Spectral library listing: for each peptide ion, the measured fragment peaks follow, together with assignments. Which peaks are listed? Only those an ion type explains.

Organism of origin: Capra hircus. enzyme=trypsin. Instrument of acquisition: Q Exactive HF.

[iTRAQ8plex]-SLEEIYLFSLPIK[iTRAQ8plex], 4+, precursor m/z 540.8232
102.0549 40 imm. E / 136.0760 100 imm. Y / 183.1492 40 internal-LP-28 / 207.1129 5 internal-FS-28 / 211.1448 10 internal-LP / 235.1077 6 internal-FS / 243.1339 9 internal-LE / 249.1609 26 internal-IY-28 / 277.1552 21 internal-IY / 305.2097 9 whole tag
331.2323 21 y3(2+) / 392.2401 36 b1 / 451.3146 84 y1 / 477.3294 7 a2 / 487.3088 8 b2-18 / 505.3233 29 b2 / 564.3968 26 y2 / 606.3777 6 a3 / 634.3691 40 b3 / 661.4515 57 y3
735.4194 12 a4 / 745.4087 5 b4-18 / 763.4097 82 b4 / 861.5757 5 y5 / 876.4967 45 b5 / 1039.5565 18 b6
Conf.: confident

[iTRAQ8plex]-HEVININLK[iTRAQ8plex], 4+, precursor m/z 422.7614
102.0549 8 imm. E / 110.0714 21 imm. H / 200.1397 6 internal-IN-28 / 221.6378 33 b1(2+) / 228.1345 8 internal-IN / 286.1592 100 b2(2+) / 305.2096 9 whole tag / 326.6856 2 b3-18(2+) / 335.6934 80 b3(2+) / 392.2351 19 b4(2+)
414.2761 5 a1 / 442.2672 22 b1 / 449.2569 28 b5(2+) / 451.3145 35 y1 / 505.8013 4 b6(2+) / 543.3122 4 a2 / 564.4013 7 y2 / 571.3118 25 b2 / 642.3844 2 a3 / 661.4159 4 y3-17
670.3776 19 b3 / 783.4634 5 b4 / 897.4992 8 b5
Conf.: confident